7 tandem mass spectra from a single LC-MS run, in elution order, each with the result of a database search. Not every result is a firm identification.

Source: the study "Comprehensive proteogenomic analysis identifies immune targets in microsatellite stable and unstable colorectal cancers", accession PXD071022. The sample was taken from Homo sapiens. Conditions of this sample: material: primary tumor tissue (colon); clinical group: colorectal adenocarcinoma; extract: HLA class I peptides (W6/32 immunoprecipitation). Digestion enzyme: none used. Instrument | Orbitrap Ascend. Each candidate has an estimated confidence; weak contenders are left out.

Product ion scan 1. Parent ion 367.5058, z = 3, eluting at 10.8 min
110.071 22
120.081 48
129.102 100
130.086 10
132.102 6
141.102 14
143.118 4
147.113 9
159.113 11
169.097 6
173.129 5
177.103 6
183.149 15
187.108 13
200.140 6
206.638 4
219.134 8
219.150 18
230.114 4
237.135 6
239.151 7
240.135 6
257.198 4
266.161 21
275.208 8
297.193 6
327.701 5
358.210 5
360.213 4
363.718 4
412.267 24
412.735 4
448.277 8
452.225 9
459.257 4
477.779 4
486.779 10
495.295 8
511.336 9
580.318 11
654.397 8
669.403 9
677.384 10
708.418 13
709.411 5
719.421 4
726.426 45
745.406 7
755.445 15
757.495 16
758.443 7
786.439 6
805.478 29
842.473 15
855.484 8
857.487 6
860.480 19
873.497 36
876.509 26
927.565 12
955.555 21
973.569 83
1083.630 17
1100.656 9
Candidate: none found
Neutral mass: 1099.496 Da
Several fragments fit a peptide of similar m/z: KPAKTQKTSL/3 at m/z 367.89, with y1 132.102, y2 219.134, b3 297.193, y4 448.277, b6 654.397, y6 677.384, y7 805.478, y8 876.509, y9 973.569

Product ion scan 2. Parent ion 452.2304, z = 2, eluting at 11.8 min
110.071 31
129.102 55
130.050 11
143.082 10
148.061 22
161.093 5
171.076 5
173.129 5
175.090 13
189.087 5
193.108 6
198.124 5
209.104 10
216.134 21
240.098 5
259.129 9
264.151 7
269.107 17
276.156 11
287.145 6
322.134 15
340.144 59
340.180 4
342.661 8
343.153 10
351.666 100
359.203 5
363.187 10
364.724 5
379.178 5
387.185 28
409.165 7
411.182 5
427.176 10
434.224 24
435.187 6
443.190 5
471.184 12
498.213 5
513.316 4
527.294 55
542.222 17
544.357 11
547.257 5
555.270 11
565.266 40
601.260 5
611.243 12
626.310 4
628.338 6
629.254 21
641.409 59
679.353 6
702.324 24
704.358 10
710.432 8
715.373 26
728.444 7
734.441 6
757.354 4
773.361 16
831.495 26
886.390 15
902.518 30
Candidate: STSTPAPSR, probability 80%
Neutral mass: 902.446 Da
Matched peaks:
mz,ion
161.093,a2
171.076,b2-H2O
189.087,b2
264.151,y5++
359.203,y3
527.294,y5
628.338,y6
715.373,y7

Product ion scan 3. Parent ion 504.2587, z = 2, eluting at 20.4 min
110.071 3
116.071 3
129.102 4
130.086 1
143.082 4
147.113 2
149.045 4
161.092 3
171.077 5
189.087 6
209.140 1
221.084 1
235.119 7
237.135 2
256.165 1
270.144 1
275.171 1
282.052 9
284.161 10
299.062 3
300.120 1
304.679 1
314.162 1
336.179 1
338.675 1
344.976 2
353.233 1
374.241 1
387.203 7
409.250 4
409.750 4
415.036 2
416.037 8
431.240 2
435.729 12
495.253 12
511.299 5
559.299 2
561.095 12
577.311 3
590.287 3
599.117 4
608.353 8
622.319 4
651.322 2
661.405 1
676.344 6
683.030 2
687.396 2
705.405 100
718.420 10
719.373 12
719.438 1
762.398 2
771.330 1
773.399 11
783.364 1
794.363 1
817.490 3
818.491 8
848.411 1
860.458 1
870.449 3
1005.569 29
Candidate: not identified
Neutral mass: 1006.503 Da
Several fragments fit a peptide of similar m/z: STIPPHVQK/2 at m/z 503.79, with y1 147.113, b2 189.087, y2 275.171, y3 374.241, y4 511.299, y5 608.353, y6 705.405, y7 818.491, b8 860.458

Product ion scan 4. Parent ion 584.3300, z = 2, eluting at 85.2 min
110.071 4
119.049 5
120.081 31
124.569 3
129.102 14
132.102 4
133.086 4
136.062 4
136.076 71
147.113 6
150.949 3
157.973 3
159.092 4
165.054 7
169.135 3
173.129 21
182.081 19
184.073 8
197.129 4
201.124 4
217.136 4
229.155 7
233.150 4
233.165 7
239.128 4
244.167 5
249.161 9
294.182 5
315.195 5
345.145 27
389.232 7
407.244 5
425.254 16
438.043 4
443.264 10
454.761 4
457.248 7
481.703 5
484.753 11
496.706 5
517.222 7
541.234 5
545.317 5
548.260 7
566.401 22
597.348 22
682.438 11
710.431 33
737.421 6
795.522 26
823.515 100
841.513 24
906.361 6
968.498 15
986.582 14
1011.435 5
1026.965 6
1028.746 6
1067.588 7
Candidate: RVINNLLYY, probability 90%
Modified residues: none
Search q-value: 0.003
Neutral mass: 1166.645 Da
Residues whose order the peaks leave open: R1-N5
Matched peaks:
mz,ion
136.076,imm(Y)
182.081,y1
233.150,b4-H2O++
345.145,y2
597.348,b5
682.438,a6
710.431,b6
795.522,a7
823.515,b7
986.582,b8

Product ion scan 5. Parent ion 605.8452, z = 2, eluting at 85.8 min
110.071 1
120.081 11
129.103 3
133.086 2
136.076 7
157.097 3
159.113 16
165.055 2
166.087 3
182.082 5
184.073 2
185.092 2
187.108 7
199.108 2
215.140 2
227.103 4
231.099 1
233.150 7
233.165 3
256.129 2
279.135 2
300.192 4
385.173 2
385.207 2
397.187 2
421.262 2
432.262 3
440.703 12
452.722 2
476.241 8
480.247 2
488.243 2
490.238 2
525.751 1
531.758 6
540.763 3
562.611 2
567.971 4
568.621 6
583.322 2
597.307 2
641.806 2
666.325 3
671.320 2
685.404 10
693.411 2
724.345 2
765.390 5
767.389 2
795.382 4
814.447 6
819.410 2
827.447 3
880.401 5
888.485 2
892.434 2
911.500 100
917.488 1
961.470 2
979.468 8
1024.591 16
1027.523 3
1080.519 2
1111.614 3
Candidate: SVLPEGPVWVK, probability 95%
Modified residues: none
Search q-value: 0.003
Neutral mass: 1209.676 Da
Residues whose order the peaks leave open: S1-V2, G6-V8, W9-K11
Matched peaks:
mz,ion
129.103,y1-H2O
159.113,a2
187.108,b2
199.108,internal-PE-CO
227.103,internal-PE
300.192,b3
432.262,y3
480.247,internal-PEGPV
666.325,internal-PEGPVW
685.404,y6
814.447,y7
911.500,y8
1024.591,y9
Further peaks fit a co-eluting peptide: SPAEMLHNVTL/2 at m/z 606.31, with b2 185.092, y2 233.150, b3 256.129, b4 385.173, y5 583.322, y7 827.447, b8 880.401, b9 979.468, y9 1027.523, b10 1080.519

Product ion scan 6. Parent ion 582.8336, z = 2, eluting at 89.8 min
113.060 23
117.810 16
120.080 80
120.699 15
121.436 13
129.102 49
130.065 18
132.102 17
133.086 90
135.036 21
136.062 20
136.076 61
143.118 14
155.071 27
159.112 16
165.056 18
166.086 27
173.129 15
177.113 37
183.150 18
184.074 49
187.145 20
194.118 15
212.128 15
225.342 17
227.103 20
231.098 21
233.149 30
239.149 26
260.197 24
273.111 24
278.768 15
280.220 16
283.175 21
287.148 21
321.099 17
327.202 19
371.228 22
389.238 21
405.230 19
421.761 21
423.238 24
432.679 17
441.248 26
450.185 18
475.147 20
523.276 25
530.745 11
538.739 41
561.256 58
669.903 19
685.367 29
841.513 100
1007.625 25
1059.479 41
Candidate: no peptide assigned
Neutral mass: 1163.653 Da

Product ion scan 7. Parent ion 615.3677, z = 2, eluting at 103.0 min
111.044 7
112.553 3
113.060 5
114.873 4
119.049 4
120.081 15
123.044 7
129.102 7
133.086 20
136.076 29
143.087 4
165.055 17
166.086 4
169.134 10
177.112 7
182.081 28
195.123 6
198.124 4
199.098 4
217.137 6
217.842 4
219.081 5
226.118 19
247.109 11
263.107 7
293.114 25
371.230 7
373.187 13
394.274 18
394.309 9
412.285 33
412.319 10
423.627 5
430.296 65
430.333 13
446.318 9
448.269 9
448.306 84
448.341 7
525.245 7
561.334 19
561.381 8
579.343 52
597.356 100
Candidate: not identified
Neutral mass: 1228.721 Da